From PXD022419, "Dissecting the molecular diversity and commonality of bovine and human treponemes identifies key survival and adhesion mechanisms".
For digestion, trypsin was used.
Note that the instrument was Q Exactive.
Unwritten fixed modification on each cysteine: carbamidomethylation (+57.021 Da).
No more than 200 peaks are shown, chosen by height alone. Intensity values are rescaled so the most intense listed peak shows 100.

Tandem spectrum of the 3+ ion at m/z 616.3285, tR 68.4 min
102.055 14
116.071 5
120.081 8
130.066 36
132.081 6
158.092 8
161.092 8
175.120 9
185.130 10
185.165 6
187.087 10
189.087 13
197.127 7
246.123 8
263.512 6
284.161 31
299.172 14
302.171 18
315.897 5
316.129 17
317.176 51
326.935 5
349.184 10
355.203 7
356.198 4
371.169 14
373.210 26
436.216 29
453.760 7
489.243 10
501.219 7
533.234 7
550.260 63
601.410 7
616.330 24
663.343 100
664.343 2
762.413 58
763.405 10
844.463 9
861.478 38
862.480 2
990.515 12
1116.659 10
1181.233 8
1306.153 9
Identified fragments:
175.120  y1 +R
349.184  y3 +SS
436.216  y4 +S
550.260  y5 +N
663.343  y6 +L
762.413  y7 +V
861.478  y8 +V
990.515  y9 +E
189.087  b2 +TS
302.171  b3 +L
373.210  b4 +A
158.092  y1-NH3
533.234  y5-NH3
284.161  b3-H2O
355.203  b4-H2O
161.092  a2
616.330  parent+++
185.130  internal LA
299.172  internal IGQ
316.129  internal WE
102.055  imm E
664.343  y6 M+1
862.480  y8 M+1
Candidate peptides:
- TSLAIGQWEVVLNSSSR	99%
PTMs: none
Chemical formula: C80H131N23O27
Monoisotopic mass: 1845.9585 Da
Precursor mass error: +2.8 ppm
Matched intensity: 67%
Bond coverage: 11 of 16
Protein: Flagellar filament outer layer protein (HMPREF9195_02104, A0AA87TE87)
Residues the ladder does not order: T1-S2, I5-W8